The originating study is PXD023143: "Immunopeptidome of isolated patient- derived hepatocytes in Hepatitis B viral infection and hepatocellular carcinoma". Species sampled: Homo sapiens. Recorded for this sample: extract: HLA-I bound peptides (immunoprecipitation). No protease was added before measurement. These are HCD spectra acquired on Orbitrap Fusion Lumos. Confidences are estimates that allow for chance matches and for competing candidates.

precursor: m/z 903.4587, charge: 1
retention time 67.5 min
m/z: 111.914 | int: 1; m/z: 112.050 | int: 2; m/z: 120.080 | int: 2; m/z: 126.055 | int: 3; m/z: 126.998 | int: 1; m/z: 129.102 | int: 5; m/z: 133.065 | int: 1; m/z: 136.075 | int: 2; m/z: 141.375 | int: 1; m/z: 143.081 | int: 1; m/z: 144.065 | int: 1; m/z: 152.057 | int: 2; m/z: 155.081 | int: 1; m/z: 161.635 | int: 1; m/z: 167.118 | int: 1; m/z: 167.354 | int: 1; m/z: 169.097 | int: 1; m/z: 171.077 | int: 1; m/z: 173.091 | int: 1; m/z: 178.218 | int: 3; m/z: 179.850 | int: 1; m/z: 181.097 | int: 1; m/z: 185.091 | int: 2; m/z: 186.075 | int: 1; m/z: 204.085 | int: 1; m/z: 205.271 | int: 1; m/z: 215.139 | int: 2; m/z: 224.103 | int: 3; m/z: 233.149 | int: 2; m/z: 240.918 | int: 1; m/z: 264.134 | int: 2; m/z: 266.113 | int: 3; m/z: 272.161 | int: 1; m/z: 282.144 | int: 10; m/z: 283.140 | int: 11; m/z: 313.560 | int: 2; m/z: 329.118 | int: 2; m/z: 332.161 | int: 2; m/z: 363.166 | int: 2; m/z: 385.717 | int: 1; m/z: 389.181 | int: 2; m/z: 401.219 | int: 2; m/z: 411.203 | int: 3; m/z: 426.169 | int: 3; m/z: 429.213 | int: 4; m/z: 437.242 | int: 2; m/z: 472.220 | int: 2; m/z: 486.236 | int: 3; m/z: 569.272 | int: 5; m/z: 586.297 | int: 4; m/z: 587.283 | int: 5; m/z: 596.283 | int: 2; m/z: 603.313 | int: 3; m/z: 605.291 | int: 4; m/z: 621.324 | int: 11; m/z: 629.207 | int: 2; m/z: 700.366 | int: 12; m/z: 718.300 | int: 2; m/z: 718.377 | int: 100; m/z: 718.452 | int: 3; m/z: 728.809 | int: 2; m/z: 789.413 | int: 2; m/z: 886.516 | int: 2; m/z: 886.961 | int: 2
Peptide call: NAPPSFGTL (very strong, 99%)
Elemental formula: C41H62N10O13
Calculated mass: 902.4498 Da
Explained intensity: 68%
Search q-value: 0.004
Source protein: Apoptosis-stimulating of p53 protein 2 (TP53BP2, Q13625)
Protein's organism: Homo sapiens
Residues whose order the peaks leave open: P4-S5, F6-G7, T8-L9
Peak assignments: 233.149 = y2; 437.242 = y4; 621.324 = y6; 718.377 = y7; 789.413 = y8; 283.140 = b3; 215.139 = y2-18; 272.161 = y3-18; 603.313 = y6-18; 700.366 = y7-18; 363.166 = b4-17; 596.283 = b6-18; 169.097 = AP internal; 185.091 = PS internal; 264.134 = PPS-18 internal; 282.144 = PPS internal; 332.161 = PSF internal; 389.181 = PSFG internal; 429.213 = PPSF internal; 486.236 = PPSFG internal; 587.283 = PPSFGT internal; 120.080 = imm(F)